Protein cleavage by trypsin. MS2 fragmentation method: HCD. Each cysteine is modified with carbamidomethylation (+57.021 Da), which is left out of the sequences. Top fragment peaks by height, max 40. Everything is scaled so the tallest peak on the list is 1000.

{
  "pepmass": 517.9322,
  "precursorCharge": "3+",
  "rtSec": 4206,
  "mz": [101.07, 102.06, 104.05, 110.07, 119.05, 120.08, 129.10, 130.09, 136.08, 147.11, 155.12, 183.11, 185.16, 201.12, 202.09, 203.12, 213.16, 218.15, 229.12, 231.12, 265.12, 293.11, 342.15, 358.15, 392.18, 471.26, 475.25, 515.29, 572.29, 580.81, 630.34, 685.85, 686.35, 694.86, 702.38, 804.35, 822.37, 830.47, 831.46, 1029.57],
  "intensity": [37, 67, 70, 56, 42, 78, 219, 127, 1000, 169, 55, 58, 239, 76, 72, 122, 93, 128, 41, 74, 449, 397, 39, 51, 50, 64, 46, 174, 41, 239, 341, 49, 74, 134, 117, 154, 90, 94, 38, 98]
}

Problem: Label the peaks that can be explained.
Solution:
imm(Q)	101.07
imm(E)	102.06
imm(M)	104.05
y1-H2O	129.10
y1-NH3	130.09
imm(Y)	136.08
y1	147.11
y2-NH3	201.12
int VM-CO	203.12
y2	218.15
int EV	229.12
int VM	231.12
a2	265.12
b2	293.11
b3	392.18
y4	475.25
y9++	515.29
y10-NH3++	572.29
y10++	580.81
y11++	630.34
y12-NH3++	686.35
y12++	694.86
y6	702.38
y7	830.47
y9	1029.57

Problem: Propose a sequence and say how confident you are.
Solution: YEVMAQKNLQEAK
Estimated probability: 99%

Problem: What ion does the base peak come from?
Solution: m/z 136.08 is identified as imm(Y), representing the immonium ion of tyrosine.

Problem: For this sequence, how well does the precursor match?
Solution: The m/z should be 517.9327 in theory, so the error is -1.0 ppm.

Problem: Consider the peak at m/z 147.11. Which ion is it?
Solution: It is y1 at m/z 147.11: the last residue (K), charge 1+.

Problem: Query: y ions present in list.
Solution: y1, y2, y4, y6, y7, y9, y10, y11 and y12.